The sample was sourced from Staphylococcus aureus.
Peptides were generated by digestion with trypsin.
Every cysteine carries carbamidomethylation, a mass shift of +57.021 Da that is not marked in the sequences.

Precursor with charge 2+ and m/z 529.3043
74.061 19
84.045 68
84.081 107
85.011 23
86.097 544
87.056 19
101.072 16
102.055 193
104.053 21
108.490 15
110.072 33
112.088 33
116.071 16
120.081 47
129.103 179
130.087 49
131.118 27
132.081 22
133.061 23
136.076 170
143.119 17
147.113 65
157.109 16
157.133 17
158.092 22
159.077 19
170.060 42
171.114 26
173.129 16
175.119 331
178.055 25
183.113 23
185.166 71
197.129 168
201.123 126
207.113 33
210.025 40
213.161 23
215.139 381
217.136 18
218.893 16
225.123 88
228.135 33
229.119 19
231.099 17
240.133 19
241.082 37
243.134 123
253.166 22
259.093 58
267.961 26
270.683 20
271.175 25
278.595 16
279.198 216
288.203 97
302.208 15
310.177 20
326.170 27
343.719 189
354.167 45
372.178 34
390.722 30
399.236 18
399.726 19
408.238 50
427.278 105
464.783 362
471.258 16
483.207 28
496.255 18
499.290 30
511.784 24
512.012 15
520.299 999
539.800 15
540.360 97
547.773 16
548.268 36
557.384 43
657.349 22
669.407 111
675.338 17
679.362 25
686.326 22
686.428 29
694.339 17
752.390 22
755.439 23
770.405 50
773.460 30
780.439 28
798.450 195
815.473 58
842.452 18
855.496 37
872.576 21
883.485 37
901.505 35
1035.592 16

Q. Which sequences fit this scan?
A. ELEELRLR (0.99)

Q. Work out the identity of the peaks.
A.
E-H2O immonium: 84.045
L/I immonium: 86.097
a1: 102.055
R-NH3 immonium: 112.088
y1-H2O: 157.109
y1-NH3: 158.092
y1: 175.119
a2: 215.139
b2-H2O: 225.123
internal-EE-CO: 231.099
internal-EE-H2O: 241.082
b2: 243.134
internal-EE: 259.093
y4-NH3++: 270.683
y2-NH3: 271.175
y4++: 279.198
y2: 288.203
y5++: 343.719
b3-H2O: 354.167
b3: 372.178
y6-H2O++: 399.236
y6-NH3++: 399.726
y6++: 408.238
y3-NH3: 427.278
y7++: 464.783
b4-H2O: 483.207
p-H2O++: 520.299
y4-NH3: 540.360
y4: 557.384
y5-NH3: 669.407
y5: 686.428
b6-H2O: 752.390
b6: 770.405
y6-NH3: 798.450
y6: 815.473
a7: 855.496
b7: 883.485